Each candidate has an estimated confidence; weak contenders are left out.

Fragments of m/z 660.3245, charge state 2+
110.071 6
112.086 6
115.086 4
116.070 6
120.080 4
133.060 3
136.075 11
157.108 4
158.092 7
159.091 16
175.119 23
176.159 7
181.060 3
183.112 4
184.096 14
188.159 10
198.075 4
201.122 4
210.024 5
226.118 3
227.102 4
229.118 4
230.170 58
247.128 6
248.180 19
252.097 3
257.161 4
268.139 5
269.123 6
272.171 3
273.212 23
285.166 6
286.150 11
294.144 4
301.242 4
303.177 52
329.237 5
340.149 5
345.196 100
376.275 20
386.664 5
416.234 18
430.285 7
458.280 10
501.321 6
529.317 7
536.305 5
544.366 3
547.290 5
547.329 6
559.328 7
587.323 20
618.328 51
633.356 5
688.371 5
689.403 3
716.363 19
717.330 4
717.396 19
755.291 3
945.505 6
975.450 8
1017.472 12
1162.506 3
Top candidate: [+229.1629]-DLEEWN[+0.9840]QR
ID confidence: 98%
Modifications: a TMT 6/10/11-plex tag on the N-terminus and deamidation on N6 | Chemical formula: C54[13C]4H87N14[15N]O20 | Monoisotopic mass: 1318.6356 Da | Explained intensity: 51% | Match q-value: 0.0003 | From protein: Clathrin light chain B (CLTB, P09497) | Location: 135-142 | Organism: Homo sapiens | Precursor neutral mass: 1318.634 Da | Residues whose order the peaks leave open: W5-N6
What each peak is:
- 345.20: b1
- 230.17: whole tag
- 303.18: y2
- 175.12: y1
- 587.32: b3
- 716.36: b4
- 159.09: imm. W
- 1017.47: b6
- 286.15: y2-17
- 458.28: b2
- 975.45: y7
- 158.09: y1-17
- 559.33: a3
- 430.29: a2
- 285.17: y2-18
- 112.09: imm. R-17
- 688.37: a4
- 157.11: y1-18

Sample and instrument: organism=Homo sapiens. The sample: strain: KKU-213; material: biliary tract cancer cells; extract: whole proteome. Enzymatic digestion was performed using trypsin. Analysis was carried out on Q Exactive.